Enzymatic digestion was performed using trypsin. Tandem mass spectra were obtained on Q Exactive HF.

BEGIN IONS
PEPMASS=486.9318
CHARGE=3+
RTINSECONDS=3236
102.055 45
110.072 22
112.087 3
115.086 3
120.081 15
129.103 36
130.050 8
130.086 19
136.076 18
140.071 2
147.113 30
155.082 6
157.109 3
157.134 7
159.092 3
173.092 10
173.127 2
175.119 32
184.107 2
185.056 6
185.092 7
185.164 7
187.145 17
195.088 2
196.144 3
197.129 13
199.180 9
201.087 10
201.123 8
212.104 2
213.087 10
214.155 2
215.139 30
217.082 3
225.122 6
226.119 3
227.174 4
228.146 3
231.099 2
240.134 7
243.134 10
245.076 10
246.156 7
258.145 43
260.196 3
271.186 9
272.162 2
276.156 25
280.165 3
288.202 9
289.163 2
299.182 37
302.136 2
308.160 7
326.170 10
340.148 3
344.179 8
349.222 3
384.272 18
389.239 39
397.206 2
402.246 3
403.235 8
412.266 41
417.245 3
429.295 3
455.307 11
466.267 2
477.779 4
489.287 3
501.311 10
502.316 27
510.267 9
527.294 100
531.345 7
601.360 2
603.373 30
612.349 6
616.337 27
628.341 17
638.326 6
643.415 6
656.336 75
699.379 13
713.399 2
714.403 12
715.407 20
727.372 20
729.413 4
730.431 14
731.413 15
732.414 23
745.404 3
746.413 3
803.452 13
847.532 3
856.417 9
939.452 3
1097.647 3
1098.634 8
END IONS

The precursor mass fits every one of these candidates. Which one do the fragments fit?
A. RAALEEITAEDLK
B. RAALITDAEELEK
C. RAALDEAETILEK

C fits best.

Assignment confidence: 0.99
Annotated peaks: y1 = 147.113, y2 = 276.156, y3 = 389.239, y5 = 603.373, y6 = 732.414, y7 = 803.452, b2 = 228.146, b3 = 299.182, b4 = 412.266, b5 = 527.294, b6 = 656.336, b7 = 727.372, b8 = 856.417, y1-H2O = 129.103, y1-NH3 = 130.086, y2-H2O = 258.145, y6-H2O = 714.403, b5-NH3 = 510.267, b6-H2O = 638.326, b9-H2O = 939.452, a3 = 271.186, a4 = 384.272, a6 = 628.341, a7 = 699.379, EA-CO internal = 173.092, TI-CO internal = 187.145, TI-H2O internal = 197.129, IL-CO internal = 199.180, EA internal = 201.087, ET-H2O internal = 213.087, TI internal = 215.139, DE-CO internal = 217.082, LE-H2O internal = 225.122, IL internal = 227.174, ET internal = 231.099, LE internal = 243.134, DE internal = 245.076, AET internal = 302.136, ETI-H2O internal = 326.170, ETI internal = 344.179, E immonium = 102.055, R-NH3 immonium = 112.087